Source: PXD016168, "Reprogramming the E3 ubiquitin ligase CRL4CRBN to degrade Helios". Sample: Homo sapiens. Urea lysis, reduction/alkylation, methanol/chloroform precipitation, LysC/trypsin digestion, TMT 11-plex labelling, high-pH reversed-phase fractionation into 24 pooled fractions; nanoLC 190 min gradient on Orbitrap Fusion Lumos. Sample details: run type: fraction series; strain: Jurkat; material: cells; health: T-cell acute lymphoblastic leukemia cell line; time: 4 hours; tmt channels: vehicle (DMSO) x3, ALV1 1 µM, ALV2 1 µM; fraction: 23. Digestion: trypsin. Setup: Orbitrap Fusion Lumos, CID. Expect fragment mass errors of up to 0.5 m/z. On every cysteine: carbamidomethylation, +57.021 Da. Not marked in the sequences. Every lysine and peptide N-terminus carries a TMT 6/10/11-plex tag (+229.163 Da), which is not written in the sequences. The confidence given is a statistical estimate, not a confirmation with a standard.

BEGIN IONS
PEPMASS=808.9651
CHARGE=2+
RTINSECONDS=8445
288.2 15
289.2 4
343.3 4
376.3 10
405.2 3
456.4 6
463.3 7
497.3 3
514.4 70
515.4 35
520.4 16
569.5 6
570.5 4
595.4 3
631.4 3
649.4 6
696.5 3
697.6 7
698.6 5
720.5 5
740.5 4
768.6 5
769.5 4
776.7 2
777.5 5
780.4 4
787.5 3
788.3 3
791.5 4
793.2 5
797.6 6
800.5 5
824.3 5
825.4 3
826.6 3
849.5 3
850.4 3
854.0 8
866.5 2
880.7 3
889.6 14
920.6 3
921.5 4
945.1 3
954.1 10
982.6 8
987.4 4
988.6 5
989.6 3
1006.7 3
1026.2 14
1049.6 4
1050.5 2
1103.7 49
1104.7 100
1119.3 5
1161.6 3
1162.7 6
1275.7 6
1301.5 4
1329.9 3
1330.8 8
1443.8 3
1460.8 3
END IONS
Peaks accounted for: 288.2 y2 +LR, 514.4 y4 +PE, 849.5 y7 +GYD, 920.6 y8 +A, 1161.6 y10 +LQ, 343.3 b1 +L, 456.4 b2 +L, 569.5 b3 +L, 697.6 b4 +Q, 768.6 b5 +A, 988.6 b7 +GY, 1103.7 b8 +D, 1329.9 b10 +PE, 497.3 y4-NH3, 740.5 a5, 797.6 a6, 989.6 b7 M+1
Putative peptide: LLLQAGYDPELR [99%]
Modifications: only the fixed ones
Mass error: +1.2 ppm
Matched intensity: 35%
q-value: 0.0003
Species: Homo sapiens
Observed mass: 1615.916 Da